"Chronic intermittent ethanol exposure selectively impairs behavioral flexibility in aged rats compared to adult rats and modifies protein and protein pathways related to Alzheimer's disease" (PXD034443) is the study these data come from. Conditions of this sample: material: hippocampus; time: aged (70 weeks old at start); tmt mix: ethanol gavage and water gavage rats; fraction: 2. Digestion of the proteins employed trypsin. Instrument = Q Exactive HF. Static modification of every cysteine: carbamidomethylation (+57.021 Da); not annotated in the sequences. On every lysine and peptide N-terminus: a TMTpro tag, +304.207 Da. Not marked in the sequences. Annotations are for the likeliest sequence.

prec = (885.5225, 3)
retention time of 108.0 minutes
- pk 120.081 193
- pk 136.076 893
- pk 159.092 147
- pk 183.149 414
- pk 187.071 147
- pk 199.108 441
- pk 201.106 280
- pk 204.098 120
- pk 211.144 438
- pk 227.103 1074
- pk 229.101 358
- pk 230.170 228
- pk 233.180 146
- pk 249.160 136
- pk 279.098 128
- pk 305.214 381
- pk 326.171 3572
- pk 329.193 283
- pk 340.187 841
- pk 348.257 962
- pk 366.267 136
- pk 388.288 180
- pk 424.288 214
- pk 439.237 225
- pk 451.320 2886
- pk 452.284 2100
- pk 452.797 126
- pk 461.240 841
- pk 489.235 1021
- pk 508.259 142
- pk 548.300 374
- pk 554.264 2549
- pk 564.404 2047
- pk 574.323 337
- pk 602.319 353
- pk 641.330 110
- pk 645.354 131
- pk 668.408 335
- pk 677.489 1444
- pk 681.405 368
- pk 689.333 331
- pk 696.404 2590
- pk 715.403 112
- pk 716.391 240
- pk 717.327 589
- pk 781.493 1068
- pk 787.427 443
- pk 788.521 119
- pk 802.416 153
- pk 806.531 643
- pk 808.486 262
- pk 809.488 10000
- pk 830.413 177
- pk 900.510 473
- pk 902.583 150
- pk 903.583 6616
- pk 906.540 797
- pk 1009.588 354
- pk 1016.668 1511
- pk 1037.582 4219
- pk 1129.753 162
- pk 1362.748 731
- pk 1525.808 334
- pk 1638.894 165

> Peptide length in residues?
A total of 17 residues.

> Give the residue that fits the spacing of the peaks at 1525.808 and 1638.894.
The match is leucine or isoleucine (L/I): gap 113.086, residue mass 113.084.

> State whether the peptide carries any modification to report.
No, none to report.

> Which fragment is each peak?
809.488 [b4], 903.583 [y5], 1037.582 [b6], 326.171 [internal PLD], 451.320 [y1], 696.404 [b3], 554.264 [internal PMPLD], 452.284 [b1], 564.404 [y2], 1016.668 [y6], 677.489 [y3], 227.103 [internal PE], 781.493 [a4], 489.235 [internal PLDY], 136.076 [imm. Y], 340.187 [internal LPE], 906.540 [b5], 1362.748 [b9], 806.531 [y4], 717.327 [internal PMPLDY], 199.108 [internal PE-CO], 211.144 [internal IP], 183.149 [internal IP-CO], 305.214 [cleaved tag], 229.101 [internal PM], 1009.588 [a6], 602.319 [internal PLDYI], 668.408 [a3], 1525.808 [b10], 201.106 [internal PM-CO], 439.237 [internal IPMP], 424.288 [a1], 120.081 [imm. F], 1638.894 [b11], 1129.753 [y7], 279.098 [internal DY], 788.521 [y4-H2O], 715.403 [internal PLDYIL]

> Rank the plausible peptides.
* FPFIPMPLDYILPELLK, probability 0.99

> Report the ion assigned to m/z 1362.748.
The peak at m/z 1362.748 is the ion b9, which here means the first 9 residues (FPFIPMPLD), charge 1+.